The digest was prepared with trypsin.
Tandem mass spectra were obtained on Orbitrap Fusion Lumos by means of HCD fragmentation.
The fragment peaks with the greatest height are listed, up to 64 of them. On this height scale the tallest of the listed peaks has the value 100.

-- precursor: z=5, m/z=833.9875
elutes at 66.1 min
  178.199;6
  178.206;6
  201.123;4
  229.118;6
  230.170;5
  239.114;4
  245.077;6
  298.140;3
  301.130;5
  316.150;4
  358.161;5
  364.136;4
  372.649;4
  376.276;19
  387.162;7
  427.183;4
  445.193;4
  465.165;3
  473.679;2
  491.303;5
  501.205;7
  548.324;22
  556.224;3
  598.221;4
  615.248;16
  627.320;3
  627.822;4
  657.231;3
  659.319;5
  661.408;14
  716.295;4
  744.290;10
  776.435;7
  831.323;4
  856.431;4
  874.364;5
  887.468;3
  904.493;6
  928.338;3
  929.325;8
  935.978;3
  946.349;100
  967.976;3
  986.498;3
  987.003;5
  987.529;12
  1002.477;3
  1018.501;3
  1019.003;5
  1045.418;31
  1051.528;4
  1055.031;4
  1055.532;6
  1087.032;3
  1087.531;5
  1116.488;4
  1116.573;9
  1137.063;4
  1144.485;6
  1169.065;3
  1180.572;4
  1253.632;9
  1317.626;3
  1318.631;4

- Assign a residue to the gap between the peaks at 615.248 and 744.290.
  It works out to 129.042, which fits glutamate (E) (residue mass 129.043).

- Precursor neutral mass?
  4164.901 Da, where the mass equals 5 times (m/z − 1.00728).

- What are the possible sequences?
  RDDNNESDVVESLDEIYHTGTFAQIHEM(+15.99)QDLGDK(+229.16)
Estimated probability: 99%

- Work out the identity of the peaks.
  * 201.123 = SL internal
* 229.118 = VE internal
* 230.170 = whole tag
* 239.114 = HT internal
* 245.077 = DE internal
* 298.140 = VES-H2O internal
* 301.130 = YH internal
* 316.150 = VES internal
* 358.161 = LDE internal
* 364.136 = b6-NH3++
* 372.649 = b6++
* 376.276 = y1+
* 387.162 = b3+
* 445.193 = ESLD internal
* 465.165 = b8-NH3++
* 473.679 = b8++
* 491.303 = y2+
* 501.205 = b4+
* 548.324 = y3+
* 598.221 = b5-NH3+
* 615.248 = b5+
* 627.320 = y9-CH4SO++
* 627.822 = y9-CH4SO++ isotope
* 659.319 = y9++
* 661.408 = y4+
* 716.295 = a6+
* 744.290 = b6+
* 776.435 = y5+
* 831.323 = b7+
* 887.468 = y6-NH3+
* 904.493 = y6+
* 928.338 = b8-H2O+
* 929.325 = b8-NH3+
* 935.978 = y15-CH4SO++
* 946.349 = b8+
* 967.976 = y15++
* 986.498 = y16-CH4SO++
* 987.003 = y16-CH4SO++ isotope
* 987.529 = y7-CH4SO+
* 1018.501 = y16++
* 1019.003 = y16++ isotope
* 1045.418 = b9+
* 1051.528 = y7+
* 1055.031 = y17-CH4SO++
* 1055.532 = y17-CH4SO++ isotope
* 1087.032 = y17++
* 1087.531 = y17++ isotope
* 1116.488 = b19++
* 1116.573 = y8-CH4SO+
* 1144.485 = b10+
* 1180.572 = y8+
* 1253.632 = y9-CH4SO+
* 1317.626 = y9+
* 1318.631 = y9+ isotope

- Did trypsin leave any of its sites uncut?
  Cleavage was missed after R1, for a total of 1.

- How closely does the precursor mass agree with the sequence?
  The calculated m/z comes out at 833.9877, for an error of -0.2 ppm.

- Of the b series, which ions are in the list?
  b3, b4, b5, b6, b7, b8, b9, b10 and b19.

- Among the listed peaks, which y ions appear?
  y1, y2, y3, y4, y5, y6, y7, y8, y9, y15, y16 and y17.